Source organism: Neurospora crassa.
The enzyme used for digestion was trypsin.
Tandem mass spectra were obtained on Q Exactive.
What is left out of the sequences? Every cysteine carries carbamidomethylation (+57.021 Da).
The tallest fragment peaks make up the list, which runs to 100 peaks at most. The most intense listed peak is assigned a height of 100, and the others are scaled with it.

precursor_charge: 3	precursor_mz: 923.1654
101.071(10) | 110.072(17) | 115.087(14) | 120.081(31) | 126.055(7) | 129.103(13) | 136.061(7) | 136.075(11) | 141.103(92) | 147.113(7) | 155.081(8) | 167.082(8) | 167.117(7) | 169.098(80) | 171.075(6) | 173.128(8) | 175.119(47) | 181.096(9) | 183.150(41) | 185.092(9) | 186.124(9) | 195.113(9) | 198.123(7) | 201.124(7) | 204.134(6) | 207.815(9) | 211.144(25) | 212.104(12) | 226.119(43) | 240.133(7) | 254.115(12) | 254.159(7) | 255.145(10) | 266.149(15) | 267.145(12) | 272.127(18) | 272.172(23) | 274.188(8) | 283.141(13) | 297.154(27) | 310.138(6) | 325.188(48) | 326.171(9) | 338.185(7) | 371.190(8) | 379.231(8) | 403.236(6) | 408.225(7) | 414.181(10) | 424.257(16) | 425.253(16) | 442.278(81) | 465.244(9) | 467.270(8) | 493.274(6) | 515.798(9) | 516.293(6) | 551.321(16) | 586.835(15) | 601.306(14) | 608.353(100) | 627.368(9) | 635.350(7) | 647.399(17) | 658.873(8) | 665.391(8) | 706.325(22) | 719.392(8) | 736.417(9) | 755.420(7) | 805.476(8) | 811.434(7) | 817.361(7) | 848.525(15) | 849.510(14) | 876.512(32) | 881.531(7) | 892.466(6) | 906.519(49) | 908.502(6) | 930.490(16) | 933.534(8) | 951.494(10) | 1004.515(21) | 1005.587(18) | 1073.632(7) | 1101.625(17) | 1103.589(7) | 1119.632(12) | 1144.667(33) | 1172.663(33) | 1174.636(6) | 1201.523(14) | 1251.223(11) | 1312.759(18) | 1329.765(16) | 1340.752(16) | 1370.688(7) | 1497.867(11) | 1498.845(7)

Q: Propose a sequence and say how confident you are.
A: APPPRFPLPQAPAPLNVGLQPS[Phospho]PAVR
Probability: 99%

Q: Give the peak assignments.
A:
175.119	y1 +R
274.188	y2 +V
442.278	y4 +PA
706.325	y6 +PS[Phospho]
169.098	b2 +AP
266.149	b3 +P
876.512	b8
1101.625	b10 +PQ
551.321	b10^2+
1172.663	b11 +A
586.835	b11^2+
1340.752	b13 +PA
425.253	y4-NH3
608.353	y6-H3PO4
736.417	y7-H3PO4
817.361	y7-NH3
906.519	y9-H3PO4
1005.587	y10-H3PO4
1119.632	y11-H3PO4
1329.765	y13-H3PO4
665.391	y13-H3PO4^2+
1497.867	y15-H3PO4
1251.223	y24-H3PO4^2+
141.103	a2
1073.632	a10
1144.667	a11
1312.759	a13
167.117	int(PP-CO)
183.150	int(PL-CO)
195.113	int(PP)
198.123	int(PQ-CO)
211.144	int(PL)
226.119	int(PQ)
240.133	int(APA)
297.154	int(PQA)
325.188	int(PLN)
424.257	int(PLNV)
465.244	int(PQAPA)
101.071	immonium Q
120.081	immonium F